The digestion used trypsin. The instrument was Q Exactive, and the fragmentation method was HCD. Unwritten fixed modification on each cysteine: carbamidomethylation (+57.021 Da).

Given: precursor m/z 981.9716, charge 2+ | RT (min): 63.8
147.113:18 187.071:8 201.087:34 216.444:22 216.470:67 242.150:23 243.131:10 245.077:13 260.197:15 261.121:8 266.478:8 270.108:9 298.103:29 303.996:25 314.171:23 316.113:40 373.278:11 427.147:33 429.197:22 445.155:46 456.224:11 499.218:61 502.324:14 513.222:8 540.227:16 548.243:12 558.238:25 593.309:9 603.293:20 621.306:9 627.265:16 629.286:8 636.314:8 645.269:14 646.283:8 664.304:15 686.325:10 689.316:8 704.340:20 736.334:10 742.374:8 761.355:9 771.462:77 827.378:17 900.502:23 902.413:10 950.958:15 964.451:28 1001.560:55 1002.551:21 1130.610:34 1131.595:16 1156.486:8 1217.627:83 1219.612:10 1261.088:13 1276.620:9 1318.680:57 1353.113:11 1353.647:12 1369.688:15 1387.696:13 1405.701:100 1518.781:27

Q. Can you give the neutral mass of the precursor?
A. By the relation M = (m/z − 1.00728) × 2, M is 1961.929 Da.

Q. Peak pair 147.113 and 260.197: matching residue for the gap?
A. The match is leucine or isoleucine (L/I): gap 113.084, residue mass 113.084.

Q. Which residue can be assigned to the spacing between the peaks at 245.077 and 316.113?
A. A difference of 71.036 is observed; it matches alanine (A), residue mass 71.037.

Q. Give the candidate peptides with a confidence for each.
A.
1. EDAELSTSETEPTAEILK | 99%

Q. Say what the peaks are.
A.
- 147.113: y1
- 187.071: DA internal
- 201.087: AE internal
- 245.077: b2
- 260.197: y2
- 298.103: b3-H2O
- 314.171: AEL internal
- 316.113: b3
- 373.278: y3
- 427.147: b4-H2O
- 429.197: DAEL internal
- 445.155: b4
- 502.324: y4
- 540.227: b5-H2O
- 558.238: b5
- 627.265: b6-H2O
- 645.269: b6
- 771.462: y7
- 900.502: y8
- 1001.560: y9
- 1130.610: y10
- 1217.627: y11
- 1318.680: y12
- 1387.696: y13-H2O
- 1405.701: y13
- 1518.781: y14

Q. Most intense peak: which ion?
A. The peak at m/z 1405.701 is assigned to y13, which represents the last 13 residues (STSETEPTAEILK), charge 1+.

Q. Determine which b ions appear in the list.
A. b2, b3, b4, b5 and b6.

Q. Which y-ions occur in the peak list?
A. y1, y2, y3, y4, y7, y8, y9, y10, y11, y12, y13 and y14.

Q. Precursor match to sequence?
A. The error is -1.6 ppm, given a calculated m/z of 981.9731.